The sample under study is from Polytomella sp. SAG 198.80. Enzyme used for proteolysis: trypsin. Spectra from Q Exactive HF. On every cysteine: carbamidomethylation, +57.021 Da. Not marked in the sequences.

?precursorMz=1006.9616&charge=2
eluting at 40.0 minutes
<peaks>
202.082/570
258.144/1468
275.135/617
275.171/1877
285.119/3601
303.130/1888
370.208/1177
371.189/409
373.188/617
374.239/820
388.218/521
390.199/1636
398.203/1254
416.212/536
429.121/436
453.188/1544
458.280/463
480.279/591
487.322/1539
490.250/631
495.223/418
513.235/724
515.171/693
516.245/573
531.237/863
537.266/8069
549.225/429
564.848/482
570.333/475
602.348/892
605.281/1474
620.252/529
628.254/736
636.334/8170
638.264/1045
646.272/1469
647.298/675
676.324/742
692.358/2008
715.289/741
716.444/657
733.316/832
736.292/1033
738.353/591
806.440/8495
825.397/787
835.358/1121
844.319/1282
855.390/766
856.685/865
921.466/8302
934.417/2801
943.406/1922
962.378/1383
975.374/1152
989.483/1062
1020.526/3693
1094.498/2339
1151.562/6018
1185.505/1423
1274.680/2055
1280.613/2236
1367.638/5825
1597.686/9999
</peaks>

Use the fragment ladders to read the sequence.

With a charge of 2+, the precursor at m/z 1006.9616 amounts to 2011.909 Da as a neutral molecule.

Take water plus a proton (19.018) as the start and read the y series from the C-terminus:
y2 275.171: +256.153 = a gap, perhaps K + Q
y3 390.199: +115.028 = D
y4 537.266: +147.067 = F
y5 636.334: +99.068 = V
y7 806.440: +170.106 = a gap, perhaps A + V, or G + L/I
y8 921.466: +115.026 = D
y9 1020.526: +99.060 = V
y10 1151.562: +131.036 = M
y11 1280.613: +129.051 = E
y12 1367.638: +87.025 = S
y14 1597.686: +230.048 = a mass that would fit D + D
What is left from the last y ion to MH+: 415.23 = a stretch of undetermined residues

b fragments, read from the N-terminus, starting with one proton (1.007):
b(n) 202.082: +201.075 = a gap, perhaps N + S
b(n) 303.130: +101.048 = T
b(n) 416.212: +113.082 = L/I
b(n) 531.237: +115.025 = D
b(n) 646.272: +115.035 = D

So far the sequence reads [gap 201.075]TLDDSEMVD[gap 170.106]VFD[gap 256.153], with masses in place of the unread parts. L stands for leucine or isoleucine, which have the same mass.

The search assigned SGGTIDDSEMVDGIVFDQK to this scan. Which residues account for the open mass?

201.075 = SGG (calculated 201.075)
170.106 = GI (calculated 170.106)
256.153 = QK (calculated 256.154)
The whole peptide comes to 2011.904 Da, against 2011.909 measured.

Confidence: 99%
Peak annotations:
| m/z | ion |
|---|---|
| 1597.686 | y14 |
| 806.440 | y7 |
| 921.466 | y8 |
| 636.334 | y5 |
| 537.266 | y4 |
| 1151.562 | y10 |
| 1367.638 | y12 |
| 1020.526 | y9 |
| 285.119 | b4-18 |
| 1280.613 | y11 |
| 303.130 | b4 |
| 275.171 | y2 |
| 390.199 | y3 |
| 646.272 | b7 |
| 258.144 | y2-17 |
| 844.319 | b9-18 |
| 398.203 | b5-18 |
| 975.374 | b10-18 |
| 531.237 | b6 |
| 733.316 | y13-17(2+) |
| 715.289 | b8-18 |
| 628.254 | b7-18 |
| 513.235 | b6-18 |
| 275.135 | a4 |
| 202.082 | b3 |
| 416.212 | b5 |
| 388.218 | a5 |